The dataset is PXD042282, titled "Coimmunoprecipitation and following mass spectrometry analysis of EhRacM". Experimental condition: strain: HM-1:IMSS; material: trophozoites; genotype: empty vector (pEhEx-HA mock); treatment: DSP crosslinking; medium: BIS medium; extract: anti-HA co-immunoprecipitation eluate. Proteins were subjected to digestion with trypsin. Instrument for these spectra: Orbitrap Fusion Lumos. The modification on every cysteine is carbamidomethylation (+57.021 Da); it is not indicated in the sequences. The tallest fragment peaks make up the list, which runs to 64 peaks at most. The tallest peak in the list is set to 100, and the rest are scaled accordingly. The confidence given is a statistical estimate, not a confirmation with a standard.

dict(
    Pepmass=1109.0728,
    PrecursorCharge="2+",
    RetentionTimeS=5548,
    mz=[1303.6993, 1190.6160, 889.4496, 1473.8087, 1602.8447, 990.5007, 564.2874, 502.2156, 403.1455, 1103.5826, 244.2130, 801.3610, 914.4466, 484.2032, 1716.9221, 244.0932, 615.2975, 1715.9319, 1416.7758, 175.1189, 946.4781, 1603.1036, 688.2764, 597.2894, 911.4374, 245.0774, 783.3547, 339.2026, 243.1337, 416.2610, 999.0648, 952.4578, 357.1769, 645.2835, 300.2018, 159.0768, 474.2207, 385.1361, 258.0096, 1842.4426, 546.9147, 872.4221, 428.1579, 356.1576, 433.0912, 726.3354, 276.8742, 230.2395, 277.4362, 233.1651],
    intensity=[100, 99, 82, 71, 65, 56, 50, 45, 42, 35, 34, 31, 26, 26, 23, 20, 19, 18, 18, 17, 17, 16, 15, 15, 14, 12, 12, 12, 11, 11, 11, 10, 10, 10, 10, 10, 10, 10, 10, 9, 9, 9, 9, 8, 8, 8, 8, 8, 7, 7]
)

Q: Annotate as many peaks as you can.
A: [(175.12, "y1 +R"), (564.29, "y4 +QFN"), (889.45, "y7 +PID"), (990.50, "y8 +T"), (1103.58, "y9 +L"), (1190.62, "y10 +S"), (1303.70, "y11 +I"), (1416.78, "y12 +I"), (1473.81, "y13 +G"), (1602.84, "y14 +E"), (1715.93, "y15 +I"), (159.08, "b2 +SA"), (403.15, "b4 +ED"), (502.22, "b5 +V"), (615.30, "b6 +I"), (801.36, "b8 +EG"), (914.45, "b9 +I"), (872.42, "y7-NH3"), (385.14, "b4-H2O"), (484.20, "b5-H2O"), (597.29, "b6-H2O"), (726.34, "b7-H2O"), (783.35, "b8-H2O"), (474.22, "a5"), (243.13, "int(IE)"), (244.09, "int(DQ)"), (245.08, "int(ED)"), (357.18, "int(IDQ)"), (1716.92, "y15 isotope")]

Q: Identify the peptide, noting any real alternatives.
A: SAEDVIEGIISLTPIDQFNR
How sure: 99%

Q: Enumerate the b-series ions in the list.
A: b2, b4, b5, b6, b8 and b9.

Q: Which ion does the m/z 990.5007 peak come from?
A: What appears at m/z 990.5007 is y8, namely the last 8 residues (TPIDQFNR), charge 1+.

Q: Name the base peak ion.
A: Ion: y11. m/z: 1303.6993. Corresponds to the last 11 residues (ISLTPIDQFNR), charge 1+.